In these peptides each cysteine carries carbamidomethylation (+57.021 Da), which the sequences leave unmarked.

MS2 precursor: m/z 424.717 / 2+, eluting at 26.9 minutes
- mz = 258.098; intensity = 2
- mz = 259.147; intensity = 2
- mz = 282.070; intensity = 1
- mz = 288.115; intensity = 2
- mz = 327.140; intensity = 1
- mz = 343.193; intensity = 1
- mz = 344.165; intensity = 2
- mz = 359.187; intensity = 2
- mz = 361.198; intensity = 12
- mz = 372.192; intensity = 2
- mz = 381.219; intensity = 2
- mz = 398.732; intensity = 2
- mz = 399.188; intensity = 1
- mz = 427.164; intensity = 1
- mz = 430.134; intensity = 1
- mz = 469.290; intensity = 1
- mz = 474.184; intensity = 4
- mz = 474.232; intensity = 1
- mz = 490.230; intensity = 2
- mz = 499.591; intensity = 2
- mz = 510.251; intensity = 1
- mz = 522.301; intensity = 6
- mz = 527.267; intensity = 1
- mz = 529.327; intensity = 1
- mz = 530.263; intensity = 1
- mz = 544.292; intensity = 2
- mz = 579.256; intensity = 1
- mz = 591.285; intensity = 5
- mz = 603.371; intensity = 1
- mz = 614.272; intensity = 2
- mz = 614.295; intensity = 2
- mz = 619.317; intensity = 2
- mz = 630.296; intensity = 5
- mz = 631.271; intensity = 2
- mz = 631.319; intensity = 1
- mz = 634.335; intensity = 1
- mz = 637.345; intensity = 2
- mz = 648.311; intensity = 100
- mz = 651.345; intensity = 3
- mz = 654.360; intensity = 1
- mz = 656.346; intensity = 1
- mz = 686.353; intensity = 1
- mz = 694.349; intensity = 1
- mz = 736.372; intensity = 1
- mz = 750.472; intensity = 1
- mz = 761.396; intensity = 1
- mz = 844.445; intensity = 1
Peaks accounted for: {"y2+": 361.198, "y4+": 591.285, "y5+": 648.311, "y6+": 761.396, "b4+": 359.187, "y5-H2O+": 630.296, "y6-H2O++": 372.192}
Peptide matches:
  SIGTEWR [firm, 99%]
Mods: none
Calculated mass: 847.4188 Da
Matched intensity: 65%
Bonds covered: 5 of 6
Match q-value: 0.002
Precursor neutral mass: 847.419 Da
Termini: one end was not made by the enzyme
Stretches of unproven order: W6-R7

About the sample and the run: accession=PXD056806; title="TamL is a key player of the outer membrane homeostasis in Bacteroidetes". The sample was sourced from Flavobacterium johnsoniae. Recorded for this sample: medium: CYE medium. Cleavage enzyme: trypsin. Instrument: timsTOF Pro.